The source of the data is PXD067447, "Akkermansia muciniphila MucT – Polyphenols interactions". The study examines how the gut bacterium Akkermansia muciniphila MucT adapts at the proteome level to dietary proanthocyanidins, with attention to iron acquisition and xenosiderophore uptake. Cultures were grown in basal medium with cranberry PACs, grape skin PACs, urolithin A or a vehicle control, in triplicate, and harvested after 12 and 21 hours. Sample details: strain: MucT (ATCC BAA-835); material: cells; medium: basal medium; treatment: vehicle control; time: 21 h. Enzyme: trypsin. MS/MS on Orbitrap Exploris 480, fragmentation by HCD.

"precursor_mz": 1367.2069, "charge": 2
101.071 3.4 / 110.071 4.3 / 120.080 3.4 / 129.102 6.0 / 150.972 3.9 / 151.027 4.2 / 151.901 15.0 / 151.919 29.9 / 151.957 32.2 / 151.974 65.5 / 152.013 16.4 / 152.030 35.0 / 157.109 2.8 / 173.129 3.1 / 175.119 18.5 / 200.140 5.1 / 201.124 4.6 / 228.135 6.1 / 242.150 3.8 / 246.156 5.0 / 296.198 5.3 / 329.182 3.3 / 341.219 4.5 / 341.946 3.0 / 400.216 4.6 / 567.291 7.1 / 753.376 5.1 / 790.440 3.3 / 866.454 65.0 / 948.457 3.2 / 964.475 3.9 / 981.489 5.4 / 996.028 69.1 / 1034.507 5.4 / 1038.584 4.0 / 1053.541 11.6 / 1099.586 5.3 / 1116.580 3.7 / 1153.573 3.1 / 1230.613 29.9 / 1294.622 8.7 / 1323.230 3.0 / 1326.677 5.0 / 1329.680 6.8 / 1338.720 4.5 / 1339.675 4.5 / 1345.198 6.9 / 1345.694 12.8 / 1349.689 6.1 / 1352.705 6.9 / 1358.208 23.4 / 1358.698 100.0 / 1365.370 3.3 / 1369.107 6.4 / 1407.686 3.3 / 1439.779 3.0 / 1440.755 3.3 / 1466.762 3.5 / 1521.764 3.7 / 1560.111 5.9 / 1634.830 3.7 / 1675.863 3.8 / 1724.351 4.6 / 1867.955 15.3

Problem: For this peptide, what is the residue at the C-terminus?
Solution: R = arginine.

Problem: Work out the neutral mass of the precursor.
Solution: 2732.399 Da [(m/z − 1.00728) × 2].

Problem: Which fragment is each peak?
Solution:
175.119 → y1 +R
246.156 → y2 +A
567.291 → y5 +SAY
753.376 → y6 +W
866.454 → y7 +L
981.489 → y8 +D
1294.622 → y11 +GQQ
1634.830 → y14 +NLL
996.028 → y17(2+) +TVR
1053.541 → y18(2+) +D
1153.573 → y20(2+) +AE
228.135 → b2 +NL
341.219 → b3 +I
1099.586 → b10
1439.779 → b13 +NLL
1867.955 → b17
157.109 → y1-18
200.140 → a2
1358.208 → precursor-18(2+)
1358.698 → precursor-17(2+)
173.129 → internal-IS-28
201.124 → internal-IS
101.071 → Imm-Q

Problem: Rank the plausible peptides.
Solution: {"NLISAEDTVRNLLGQQDLWSAYAR": "99%"}

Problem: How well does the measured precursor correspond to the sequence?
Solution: Calc. m/z 1367.2014, error +4.0 ppm.

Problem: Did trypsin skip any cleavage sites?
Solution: Missed cleavages: 1; C-terminal to R10.

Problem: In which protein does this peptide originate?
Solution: Prepilin-type N-terminal cleavage/methylation domain-containing protein (Amuc_1525, B2ULF9), residues 190 to 213.